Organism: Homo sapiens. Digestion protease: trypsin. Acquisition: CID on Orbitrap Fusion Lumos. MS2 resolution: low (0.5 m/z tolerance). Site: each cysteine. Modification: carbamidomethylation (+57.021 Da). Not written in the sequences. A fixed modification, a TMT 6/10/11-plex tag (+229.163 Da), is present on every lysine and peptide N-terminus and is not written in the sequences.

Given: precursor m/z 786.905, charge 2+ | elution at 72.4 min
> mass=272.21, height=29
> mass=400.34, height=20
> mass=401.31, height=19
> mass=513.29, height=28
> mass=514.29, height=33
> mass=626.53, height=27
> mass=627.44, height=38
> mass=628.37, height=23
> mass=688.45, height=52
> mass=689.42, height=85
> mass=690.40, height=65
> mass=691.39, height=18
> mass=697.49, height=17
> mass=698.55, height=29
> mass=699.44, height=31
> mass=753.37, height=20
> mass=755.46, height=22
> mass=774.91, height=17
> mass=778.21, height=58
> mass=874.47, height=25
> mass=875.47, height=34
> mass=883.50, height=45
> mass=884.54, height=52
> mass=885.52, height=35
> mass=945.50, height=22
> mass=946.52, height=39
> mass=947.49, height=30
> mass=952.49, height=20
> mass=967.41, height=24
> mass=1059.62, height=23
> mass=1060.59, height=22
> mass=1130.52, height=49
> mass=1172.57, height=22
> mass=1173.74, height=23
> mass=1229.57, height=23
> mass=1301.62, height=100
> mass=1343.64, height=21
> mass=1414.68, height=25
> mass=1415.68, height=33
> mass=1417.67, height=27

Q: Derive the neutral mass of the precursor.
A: Subtract 1.00728 from the m/z and multiply the result by 2: 1571.795 Da.

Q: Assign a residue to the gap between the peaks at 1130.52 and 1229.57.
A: The gap comes to 99.05. The residue that fits is valine (V), residue mass 99.07.

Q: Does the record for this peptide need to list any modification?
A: None to report.

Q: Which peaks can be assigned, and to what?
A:
272.21,y2
967.41,y8
1130.52,y9
1229.57,y10
753.37,b4
952.49,b6
1172.57,b8
1301.62,b9
778.21,precursor-H2O(2+)

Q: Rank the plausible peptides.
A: NVYFAQYGEPR
Conf.: secure

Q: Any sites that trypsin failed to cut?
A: Zero missed sites.

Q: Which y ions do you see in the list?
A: y2, y8, y9 and y10.

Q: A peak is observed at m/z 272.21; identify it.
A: The ion observed at m/z 272.21 is y2. It represents the last 2 residues (PR), charge 1+.

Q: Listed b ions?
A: b4, b6, b8 and b9.